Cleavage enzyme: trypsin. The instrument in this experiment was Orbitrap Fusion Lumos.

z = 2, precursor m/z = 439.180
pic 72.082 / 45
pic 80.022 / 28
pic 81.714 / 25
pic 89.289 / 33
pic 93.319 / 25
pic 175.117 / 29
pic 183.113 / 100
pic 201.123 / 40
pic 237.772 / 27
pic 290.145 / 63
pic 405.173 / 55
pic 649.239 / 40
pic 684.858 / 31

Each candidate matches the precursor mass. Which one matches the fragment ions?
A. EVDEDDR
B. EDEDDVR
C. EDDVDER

A fits best. b and y ions matched: 4 for A, 1 for B and 1 for C.

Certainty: 0.99
Peaks accounted for:
ion	m/z
y1	175.12
y2	290.15
y3	405.17
y5	649.24
a2	201.12
imm(V)	72.08